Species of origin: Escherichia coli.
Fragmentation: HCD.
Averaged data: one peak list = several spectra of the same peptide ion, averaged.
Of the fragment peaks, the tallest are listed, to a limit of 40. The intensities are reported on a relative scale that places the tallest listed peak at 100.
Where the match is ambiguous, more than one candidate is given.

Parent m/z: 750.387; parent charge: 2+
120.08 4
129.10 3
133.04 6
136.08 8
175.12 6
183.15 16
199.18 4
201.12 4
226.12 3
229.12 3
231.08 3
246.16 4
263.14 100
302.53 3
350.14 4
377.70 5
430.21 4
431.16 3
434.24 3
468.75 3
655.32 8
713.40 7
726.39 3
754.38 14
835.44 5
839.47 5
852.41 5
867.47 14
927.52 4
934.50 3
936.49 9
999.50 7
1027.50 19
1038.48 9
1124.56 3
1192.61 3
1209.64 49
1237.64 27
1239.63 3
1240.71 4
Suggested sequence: RDGTPGAVLC(cam)PIPF, secure
Mods: carbamidomethylation on C10; Molecular formula: C67H106N18O19S; Calculated mass: 1498.7602 Da; Bonds covered: 7 of 13; Protein's organism: Escherichia coli; Order taken from the database: R1-T4, P5-A7, P13-F14
Ions assigned: {"120.08": "imm. F", "133.04": "imm. C(cam)", "226.12": "int(PGA)", "263.14": "y2", "377.70": "b8 2+", "430.21": "b4", "434.24": "b9 2+", "655.32": "b7", "726.39": "a8", "754.38": "b8", "839.47": "a9", "867.47": "b9", "999.50": "a10", "1027.50": "b10", "1124.56": "b11", "1209.64": "a12", "1237.64": "b12"}